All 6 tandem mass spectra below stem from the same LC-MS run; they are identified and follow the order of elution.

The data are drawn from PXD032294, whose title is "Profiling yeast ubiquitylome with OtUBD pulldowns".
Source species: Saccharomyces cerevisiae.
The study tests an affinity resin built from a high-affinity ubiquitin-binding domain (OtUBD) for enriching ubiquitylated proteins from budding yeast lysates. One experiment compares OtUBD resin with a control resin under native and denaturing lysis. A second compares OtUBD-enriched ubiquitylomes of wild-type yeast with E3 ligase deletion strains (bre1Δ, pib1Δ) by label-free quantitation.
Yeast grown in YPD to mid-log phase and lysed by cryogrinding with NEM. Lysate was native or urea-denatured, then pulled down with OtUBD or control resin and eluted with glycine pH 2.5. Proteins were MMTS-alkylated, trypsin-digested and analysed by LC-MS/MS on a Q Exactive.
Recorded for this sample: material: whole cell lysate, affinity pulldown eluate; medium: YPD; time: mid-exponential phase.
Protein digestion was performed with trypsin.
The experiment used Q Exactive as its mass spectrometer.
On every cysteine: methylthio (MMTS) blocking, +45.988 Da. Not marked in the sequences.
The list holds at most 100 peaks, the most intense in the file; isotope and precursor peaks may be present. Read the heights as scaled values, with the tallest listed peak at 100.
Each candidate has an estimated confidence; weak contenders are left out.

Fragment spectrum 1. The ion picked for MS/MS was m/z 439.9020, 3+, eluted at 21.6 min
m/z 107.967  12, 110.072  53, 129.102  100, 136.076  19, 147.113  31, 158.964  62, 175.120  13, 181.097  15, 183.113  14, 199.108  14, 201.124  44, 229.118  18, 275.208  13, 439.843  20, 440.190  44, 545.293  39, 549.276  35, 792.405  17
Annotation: 110.072 = immonium H; 129.102 = y1-H2O; 147.113 = y1; 181.097 = PT-H2O internal; 199.108 = PT internal; 201.124 = a2; 229.118 = b2; 275.208 = y2; 545.293 = y9(2+); 549.276 = PTVHN internal; 792.405 = y6
Leading candidate: IDPTVHNHEKK
Probability: 90%
Molecular formula: C57H92N18O18 | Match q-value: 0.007 | Order not fixed by the main ion series: I1-D2, P3-V5, H6-E9

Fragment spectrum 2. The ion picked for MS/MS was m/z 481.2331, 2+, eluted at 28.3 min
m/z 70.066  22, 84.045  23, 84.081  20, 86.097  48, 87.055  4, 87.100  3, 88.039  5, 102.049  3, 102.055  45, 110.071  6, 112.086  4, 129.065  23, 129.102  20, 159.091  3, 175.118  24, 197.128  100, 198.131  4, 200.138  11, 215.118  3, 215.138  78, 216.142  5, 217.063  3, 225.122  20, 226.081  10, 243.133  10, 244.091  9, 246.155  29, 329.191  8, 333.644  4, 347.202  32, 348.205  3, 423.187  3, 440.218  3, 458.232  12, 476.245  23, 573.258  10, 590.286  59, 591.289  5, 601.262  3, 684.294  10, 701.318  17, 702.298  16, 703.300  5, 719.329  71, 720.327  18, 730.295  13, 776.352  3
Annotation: 84.045 = immonium E-H2O; 86.097 = immonium L/I; 87.055 = immonium N; 87.100 = immonium L/I+i; 102.055 = a1; 112.086 = immonium R-NH3; 175.118 = y1; 215.138 = a2; 216.142 = a2+i; 225.122 = b2-H2O; 226.081 = EN-H2O internal; 243.133 = b2; 244.091 = EN internal; 246.155 = y2; 329.191 = y3-H2O; 347.202 = y3; 348.205 = y3+i; 458.232 = y4-H2O; 476.245 = y4; 573.258 = y5-NH3; 590.286 = y5; 591.289 = y5+i; 701.318 = y6-H2O; 702.298 = y6-NH3; 703.300 = y6-NH3+i; 719.329 = y6; 720.327 = y6+i
Leading candidate: EIENETAR
Probability: 99%
Molecular formula: C38H64N12O17 | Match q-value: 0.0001 | Order not fixed by the main ion series: E1-I2

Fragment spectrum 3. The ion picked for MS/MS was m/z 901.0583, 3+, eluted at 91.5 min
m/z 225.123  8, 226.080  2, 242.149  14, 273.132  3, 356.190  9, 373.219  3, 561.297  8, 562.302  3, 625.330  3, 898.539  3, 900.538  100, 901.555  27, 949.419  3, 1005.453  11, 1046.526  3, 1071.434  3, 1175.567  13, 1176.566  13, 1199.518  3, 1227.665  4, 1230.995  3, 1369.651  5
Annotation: 225.123 = b2-NH3; 242.149 = b2; 356.190 = b3; 373.219 = y3; 561.297 = y5; 562.302 = y5+i; 949.419 = y17(2+); 1005.453 = y9; 1071.434 = y19-H2O(2+); 1175.567 = y11; 1176.566 = y11+i; 1369.651 = y13
Leading candidate: IQNWM(ox)DDSYYGHGLTNNDSTPTR
Probability: 90%
Molecular formula: C114H165N33O42S | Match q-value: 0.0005 | Order not fixed by the main ion series: I1-Q2, W4-D6, D7-Y10, G11-H12, G13-L14, T15-D18, S19-T20, P21-R23

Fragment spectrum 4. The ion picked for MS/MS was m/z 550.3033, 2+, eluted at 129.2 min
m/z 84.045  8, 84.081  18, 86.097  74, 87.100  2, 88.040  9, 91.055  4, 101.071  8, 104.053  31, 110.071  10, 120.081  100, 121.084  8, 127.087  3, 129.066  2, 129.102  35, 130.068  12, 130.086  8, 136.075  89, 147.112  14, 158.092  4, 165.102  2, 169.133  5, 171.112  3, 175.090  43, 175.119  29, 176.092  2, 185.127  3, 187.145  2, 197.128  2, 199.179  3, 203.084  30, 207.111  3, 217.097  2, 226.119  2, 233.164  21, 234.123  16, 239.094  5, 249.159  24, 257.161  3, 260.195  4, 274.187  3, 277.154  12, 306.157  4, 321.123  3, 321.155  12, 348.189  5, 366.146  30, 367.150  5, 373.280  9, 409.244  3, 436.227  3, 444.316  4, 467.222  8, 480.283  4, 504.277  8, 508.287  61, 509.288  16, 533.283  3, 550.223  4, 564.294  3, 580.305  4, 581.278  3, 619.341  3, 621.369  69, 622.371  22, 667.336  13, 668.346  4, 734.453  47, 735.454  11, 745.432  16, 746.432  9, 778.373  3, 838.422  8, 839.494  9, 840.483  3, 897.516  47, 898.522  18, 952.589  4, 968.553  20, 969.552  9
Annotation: 86.097 = immonium L/I; 87.100 = immonium L/I+i; 104.053 = immonium M; 136.075 = immonium Y; 158.092 = y1-NH3; 171.112 = LG internal; 175.090 = a2; 175.119 = y1; 176.092 = a2+i; 203.084 = b2; 249.159 = YL-CO internal; 277.154 = YL internal; 321.155 = y2-NH3; 348.189 = AYL internal; 366.146 = b3; 367.150 = b3+i; 508.287 = y4; 509.288 = y4+i; 621.369 = y5; 622.371 = y5+i; 734.453 = y6; 735.454 = y6+i; 897.516 = y7; 898.522 = y7+i; 968.553 = y8; 969.552 = y8+i
Leading candidate: MAYLLGIYR
Probability: 99%
Molecular formula: C52H82N12O12S | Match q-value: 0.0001 | Order not fixed by the main ion series: G6-Y8

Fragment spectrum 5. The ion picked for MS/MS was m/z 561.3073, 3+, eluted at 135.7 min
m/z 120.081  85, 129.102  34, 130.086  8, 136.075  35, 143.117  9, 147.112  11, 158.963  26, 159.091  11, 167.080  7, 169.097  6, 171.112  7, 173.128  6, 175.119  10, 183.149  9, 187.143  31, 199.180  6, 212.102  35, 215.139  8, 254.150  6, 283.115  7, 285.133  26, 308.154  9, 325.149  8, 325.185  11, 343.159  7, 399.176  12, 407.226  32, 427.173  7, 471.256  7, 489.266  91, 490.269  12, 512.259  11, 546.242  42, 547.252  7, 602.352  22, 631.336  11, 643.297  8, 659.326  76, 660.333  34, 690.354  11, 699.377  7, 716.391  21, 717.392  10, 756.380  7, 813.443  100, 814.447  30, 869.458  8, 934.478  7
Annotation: 120.081 = immonium F; 129.102 = y1-H2O; 130.086 = y1-NH3; 147.112 = y1; 212.102 = PN internal; 285.133 = b2; 325.185 = LPN internal; 343.159 = PSSA internal; 399.176 = b3; 407.226 = y8(2+); 471.256 = y5-H2O; 489.266 = y5; 490.269 = y5+i; 512.259 = HNFL internal; 546.242 = b4; 602.352 = y6; 631.336 = a5; 659.326 = b5; 660.333 = b5+i; 716.391 = y7; 717.392 = y7+i; 756.380 = b6; 813.443 = y8; 814.447 = y8+i; 869.458 = b7
Leading candidate: FHNFLPLPNLPSSAK
Probability: 99%
Molecular formula: C80H120N20O20 | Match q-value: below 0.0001 | Order not fixed by the main ion series: F1-H2, P11-A14

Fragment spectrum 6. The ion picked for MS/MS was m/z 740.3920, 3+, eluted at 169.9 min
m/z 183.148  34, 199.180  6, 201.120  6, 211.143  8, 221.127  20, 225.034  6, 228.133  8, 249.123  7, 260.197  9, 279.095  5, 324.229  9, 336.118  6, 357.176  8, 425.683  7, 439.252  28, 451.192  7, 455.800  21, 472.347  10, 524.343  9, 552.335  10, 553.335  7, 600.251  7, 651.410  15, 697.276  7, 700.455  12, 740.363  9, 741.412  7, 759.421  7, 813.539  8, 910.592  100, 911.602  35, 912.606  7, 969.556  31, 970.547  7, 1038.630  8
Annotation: 183.148 = IP-CO internal; 211.143 = IP internal; 228.133 = b2; 260.197 = y2; 279.095 = YD internal; 324.229 = IPL internal; 336.118 = GYD internal; 357.176 = b3; 439.252 = DIPL internal; 455.800 = y8(2+); 472.347 = y4; 552.335 = PLLDI internal; 553.335 = PLLDI internal+i; 697.276 = b6-NH3; 700.455 = y6; 813.539 = y7; 910.592 = y8; 911.602 = y8+i; 912.606 = y8+2i
Leading candidate: INENENFGYDIPLLDIVLK
Probability: 90%
Molecular formula: C102H159N23O32 | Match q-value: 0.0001 | Order not fixed by the main ion series: I1-N2, N4-I11, L14-D15, I16-V17, L18-K19